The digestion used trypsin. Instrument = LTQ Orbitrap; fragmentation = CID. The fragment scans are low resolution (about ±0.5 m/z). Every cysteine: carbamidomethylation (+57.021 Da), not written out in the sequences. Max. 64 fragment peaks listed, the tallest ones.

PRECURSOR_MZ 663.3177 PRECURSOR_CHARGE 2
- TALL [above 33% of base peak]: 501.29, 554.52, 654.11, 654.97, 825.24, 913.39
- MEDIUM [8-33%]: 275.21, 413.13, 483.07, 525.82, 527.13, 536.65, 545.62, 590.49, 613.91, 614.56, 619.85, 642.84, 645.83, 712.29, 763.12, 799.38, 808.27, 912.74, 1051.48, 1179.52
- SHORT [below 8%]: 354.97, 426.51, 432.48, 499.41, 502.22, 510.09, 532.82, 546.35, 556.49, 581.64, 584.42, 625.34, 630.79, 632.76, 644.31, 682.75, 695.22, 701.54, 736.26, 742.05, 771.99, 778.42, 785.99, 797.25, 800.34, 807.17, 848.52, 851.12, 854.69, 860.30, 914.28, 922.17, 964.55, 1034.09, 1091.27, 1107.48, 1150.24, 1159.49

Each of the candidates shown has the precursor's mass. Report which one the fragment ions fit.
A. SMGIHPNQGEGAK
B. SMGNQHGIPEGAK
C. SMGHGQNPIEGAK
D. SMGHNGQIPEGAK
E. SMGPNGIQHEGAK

The peptide is SMGHNGQIPEGAK (D). The counts of b and y ions that match are 10 for A, 16 for B, 13 for C, 19 for D and 9 for E.

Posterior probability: 0.99
Explained peaks: 275.21 = y3 | 501.29 = y5 | 799.38 = y8 | 913.39 = y9 | 525.82 = y10(2+) | 1107.48 = y11 | 554.52 = y11(2+) | 619.85 = y12(2+) | 413.13 = b4 | 527.13 = b5 | 712.29 = b7 | 825.24 = b8 | 1051.48 = b10 | 1179.52 = b12 | 590.49 = b12(2+) | 510.09 = b5-NH3 | 695.22 = b7-NH3 | 808.27 = b8-NH3 | 654.11 = precursor-H2O(2+) | 502.22 = y5 isotope | 800.34 = y8 isotope | 914.28 = y9 isotope